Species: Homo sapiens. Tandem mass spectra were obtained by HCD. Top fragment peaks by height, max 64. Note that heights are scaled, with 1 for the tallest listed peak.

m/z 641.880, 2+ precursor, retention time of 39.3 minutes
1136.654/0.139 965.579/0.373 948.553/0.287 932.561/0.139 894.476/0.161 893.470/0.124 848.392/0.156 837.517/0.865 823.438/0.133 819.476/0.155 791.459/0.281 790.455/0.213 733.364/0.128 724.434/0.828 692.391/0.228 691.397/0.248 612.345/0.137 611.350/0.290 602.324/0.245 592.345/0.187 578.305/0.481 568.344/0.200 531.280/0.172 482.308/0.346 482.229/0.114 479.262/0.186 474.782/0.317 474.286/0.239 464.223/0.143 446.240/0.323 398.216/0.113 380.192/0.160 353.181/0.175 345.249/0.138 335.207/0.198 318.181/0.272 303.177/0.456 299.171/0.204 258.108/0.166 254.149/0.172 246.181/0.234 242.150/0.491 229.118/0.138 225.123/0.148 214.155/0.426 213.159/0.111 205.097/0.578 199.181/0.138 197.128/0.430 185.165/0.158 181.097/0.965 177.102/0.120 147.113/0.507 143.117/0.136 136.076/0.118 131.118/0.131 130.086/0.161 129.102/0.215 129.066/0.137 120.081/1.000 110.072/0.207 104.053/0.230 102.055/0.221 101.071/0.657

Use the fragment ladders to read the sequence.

For the precursor at m/z 641.880 in charge state 2+, the neutral mass is 1281.745 Da.

The y-ion series, read from the C-terminus, with a start of 19.018 (water plus a proton):
y1 147.113: +128.095 = K
y2 246.181: +99.068 = V
y3 345.249: +99.068 = V
y4 482.308: +137.059 = H
y5 611.350: +129.042 = E
y6 724.434: +113.084 = L/I
y7 837.517: +113.083 = L/I
y8 965.579: +128.062 = Q
Intact peptide (MH+) less the final y ion: 317.17 = residues not identified by this step

b series read N-terminus first; origin at a proton (1.007):
b2 205.097: +204.090 = a gap that fits F + G (order open)
b3 318.181: +113.084 = L/I
b4 446.240: +128.059 = Q
b? 1136.654: +690.414 = residues not identified by this step
From the last b ion up to MH+ less water: 128.09 = K

These singly charged ions give only part of the sequence: [204.090]LQLLEHVVK. Mass does not tell L from I, so L stands for either.

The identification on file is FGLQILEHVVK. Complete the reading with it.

FG accounts for the 204.090 gap (calc. 204.090).
The peptide's calculated mass is 1281.745 Da.

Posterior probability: 99%
Matched peaks:
y1 147.113
y2 246.181
y3 345.249
y4 482.308
y5 611.350
y6 724.434
y7 837.517
y8 965.579
y10(2+) 568.344
b2 205.097
b3 318.181
b4 446.240
b10 1136.654
y1-H2O 129.102
y1-NH3 130.086
y8-NH3 948.553
y8-H2O(2+) 474.286
y8-NH3(2+) 474.782
a2 177.102
internal LQ-CO 214.155
internal LQ 242.150
internal GLQ 299.171
internal LEH 380.192
internal LEHV 479.262
imm Q 101.071
imm E 102.055
imm H 110.072
imm F 120.081